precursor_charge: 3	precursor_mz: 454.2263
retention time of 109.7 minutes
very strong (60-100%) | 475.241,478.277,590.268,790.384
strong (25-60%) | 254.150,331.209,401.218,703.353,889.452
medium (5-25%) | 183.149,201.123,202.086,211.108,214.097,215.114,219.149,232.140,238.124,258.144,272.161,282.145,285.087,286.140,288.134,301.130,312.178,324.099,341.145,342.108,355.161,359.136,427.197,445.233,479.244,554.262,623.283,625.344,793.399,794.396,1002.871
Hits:
- WDGIVSIDYHR	99%
Modified residues: none; Molecular formula: C62H89N17O18; Theoretical neutral mass: 1359.6571 Da; Error: -0.1 ppm; Bond coverage: 7 of 10; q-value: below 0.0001; From protein: Polysulfide reductase, subunit B, putative (CT2241, Q8KAC2); Position in protein: 141-151; Protein's organism: Chlorobaculum tepidum; Residues whose order the peaks leave open: W1-G3, H10-R11
Matched peaks: {"312.178": "y2", "475.241": "y3", "238.124": "y3++", "590.268": "y4", "703.353": "y5", "790.384": "y6", "889.452": "y7", "445.233": "y7++", "359.136": "b3", "286.140": "internal-DGI"}

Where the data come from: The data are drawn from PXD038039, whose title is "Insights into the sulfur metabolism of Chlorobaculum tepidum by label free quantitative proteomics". The sample was sourced from Chlorobaculum tepidum TLS. Recorded for this sample: material: whole cell lysate; time: 40 hours post incubation. The protein sample was treated with trypsin for digestion. Precursor fragmentation: HCD.